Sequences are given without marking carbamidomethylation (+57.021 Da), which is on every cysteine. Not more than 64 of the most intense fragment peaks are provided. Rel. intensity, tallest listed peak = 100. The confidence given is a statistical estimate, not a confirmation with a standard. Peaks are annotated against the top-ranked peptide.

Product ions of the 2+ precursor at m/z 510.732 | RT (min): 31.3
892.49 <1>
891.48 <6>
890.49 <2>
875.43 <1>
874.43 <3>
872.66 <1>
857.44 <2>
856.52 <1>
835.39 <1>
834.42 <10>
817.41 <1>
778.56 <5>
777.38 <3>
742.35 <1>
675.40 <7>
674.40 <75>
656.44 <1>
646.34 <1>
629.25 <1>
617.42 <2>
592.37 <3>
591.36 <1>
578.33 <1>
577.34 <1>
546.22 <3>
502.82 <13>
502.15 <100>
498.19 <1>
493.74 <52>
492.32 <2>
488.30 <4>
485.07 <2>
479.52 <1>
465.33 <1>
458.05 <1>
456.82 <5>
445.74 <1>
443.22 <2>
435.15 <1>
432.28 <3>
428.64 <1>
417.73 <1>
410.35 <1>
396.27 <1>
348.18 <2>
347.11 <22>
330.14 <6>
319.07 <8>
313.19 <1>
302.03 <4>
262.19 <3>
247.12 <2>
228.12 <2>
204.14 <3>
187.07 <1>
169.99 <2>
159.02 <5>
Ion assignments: [(262.19, "y2"), (319.07, "a2"), (330.14, "b2-NH3"), (347.11, "b2"), (432.28, "y4"), (502.15, "precursor-H2O^2+"), (546.22, "y5"), (617.42, "y6"), (674.40, "y7"), (675.40, "y7 isotope"), (834.42, "y8"), (835.39, "y8 isotope"), (874.43, "b8"), (875.43, "b8 isotope")]
Hits:
#1 WCGANGIDK [0.99]
PTMs: only the fixed ones | Theoretical neutral mass: 1019.4495 Da | Intensity explained: 62% | Source protein: Thiol peroxidase (tpx, P80864) | Residues: 93-101

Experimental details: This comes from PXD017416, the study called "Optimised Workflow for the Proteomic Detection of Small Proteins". Derived from Bacillus subtilis subsp. subtilis str. 168. The digest was prepared with trypsin. The data were collected using CID fragmentation. Expect fragment mass errors of up to 0.5 m/z.